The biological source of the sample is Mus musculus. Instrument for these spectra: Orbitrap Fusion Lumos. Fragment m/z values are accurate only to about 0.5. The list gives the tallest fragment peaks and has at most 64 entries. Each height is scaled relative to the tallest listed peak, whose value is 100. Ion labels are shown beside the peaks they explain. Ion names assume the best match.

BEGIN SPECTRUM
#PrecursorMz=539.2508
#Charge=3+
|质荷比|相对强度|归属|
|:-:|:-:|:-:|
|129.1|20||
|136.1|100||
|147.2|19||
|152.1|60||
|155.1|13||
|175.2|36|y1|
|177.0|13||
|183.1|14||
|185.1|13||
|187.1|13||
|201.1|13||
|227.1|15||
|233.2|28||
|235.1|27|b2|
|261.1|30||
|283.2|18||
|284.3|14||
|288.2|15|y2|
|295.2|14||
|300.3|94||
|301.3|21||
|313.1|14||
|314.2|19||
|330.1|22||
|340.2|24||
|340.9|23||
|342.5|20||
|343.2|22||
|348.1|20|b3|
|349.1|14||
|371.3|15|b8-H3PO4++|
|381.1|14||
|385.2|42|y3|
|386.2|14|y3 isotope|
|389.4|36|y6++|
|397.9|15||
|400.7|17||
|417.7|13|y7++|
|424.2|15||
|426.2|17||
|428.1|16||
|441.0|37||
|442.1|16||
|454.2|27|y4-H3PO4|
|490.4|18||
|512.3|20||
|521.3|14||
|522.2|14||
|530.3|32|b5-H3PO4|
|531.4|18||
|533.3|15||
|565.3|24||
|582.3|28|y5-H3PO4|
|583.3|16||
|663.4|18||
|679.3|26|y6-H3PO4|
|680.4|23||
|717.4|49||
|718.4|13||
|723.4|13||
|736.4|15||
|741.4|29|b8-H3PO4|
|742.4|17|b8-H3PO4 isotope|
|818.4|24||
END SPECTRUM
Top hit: HPLLS(ph)PGGPQS(ph)PLR [99%]
Modifications: phosphorylation on S5 and phosphorylation on S11; Calculated mass: 1614.7321 Da; Precursor error: -0.9 ppm; From protein: Calmodulin-regulated spectrin-associated protein 3 (Camsap3, Q80VC9); Position in protein: 358-371; Taxon: Mus musculus; Precursor neutral mass: 1614.731 Da; Order not shown by the fragments: H1-P2, L4-G7, P9-S11